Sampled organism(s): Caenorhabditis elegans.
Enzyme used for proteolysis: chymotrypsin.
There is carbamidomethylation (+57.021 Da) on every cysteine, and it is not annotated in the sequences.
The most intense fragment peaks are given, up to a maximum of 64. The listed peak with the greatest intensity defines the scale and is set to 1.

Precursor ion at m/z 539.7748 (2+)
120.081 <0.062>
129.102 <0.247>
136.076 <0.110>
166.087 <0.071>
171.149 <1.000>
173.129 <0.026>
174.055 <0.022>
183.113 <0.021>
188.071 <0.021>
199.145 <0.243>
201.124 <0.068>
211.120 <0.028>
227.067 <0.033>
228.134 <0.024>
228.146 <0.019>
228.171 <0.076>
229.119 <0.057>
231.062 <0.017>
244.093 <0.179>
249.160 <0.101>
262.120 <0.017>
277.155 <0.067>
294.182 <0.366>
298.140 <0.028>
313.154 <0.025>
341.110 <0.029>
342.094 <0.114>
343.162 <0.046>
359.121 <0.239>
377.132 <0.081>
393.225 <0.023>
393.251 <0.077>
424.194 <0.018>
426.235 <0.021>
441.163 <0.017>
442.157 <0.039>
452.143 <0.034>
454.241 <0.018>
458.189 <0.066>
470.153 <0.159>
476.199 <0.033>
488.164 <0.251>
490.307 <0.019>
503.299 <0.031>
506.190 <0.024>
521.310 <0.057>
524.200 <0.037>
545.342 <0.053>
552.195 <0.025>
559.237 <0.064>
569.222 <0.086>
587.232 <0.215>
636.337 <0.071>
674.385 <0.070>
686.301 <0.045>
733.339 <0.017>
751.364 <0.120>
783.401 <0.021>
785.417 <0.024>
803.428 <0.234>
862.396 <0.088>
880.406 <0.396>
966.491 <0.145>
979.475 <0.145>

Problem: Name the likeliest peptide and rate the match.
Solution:
1. VVEDDQVKF (99%)

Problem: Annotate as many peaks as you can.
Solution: 171.15 is a2 | 880.41 is y7 | 294.18 is y2 | 488.16 is int. EDDQ | 199.15 is b2 | 359.12 is int. DDQ | 244.09 is int. DQ | 979.48 is y8 | 751.36 is y6 | 862.40 is y7-H2O | 393.25 is y3 | 228.17 is int. VK | 166.09 is y1 | 636.34 is y5 | 201.12 is int. VE-CO | 277.16 is y2-NH3 | 458.19 is int. DDQV | 120.08 is imm. F | 229.12 is int. VE | 521.31 is y4 | 343.16 is int. DQV | 686.30 is b6 | 503.30 is y4-H2O | 228.13 is int. QV | 231.06 is int. DD

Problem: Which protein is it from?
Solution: Enoyl-CoA hydratase domain-containing protein 3, mitochondrial (ech-2, D1MN80), residues 209 to 217.

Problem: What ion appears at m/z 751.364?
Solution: What appears at m/z 751.364 is y6, namely the last 6 residues (DDQVKF), charge 1+.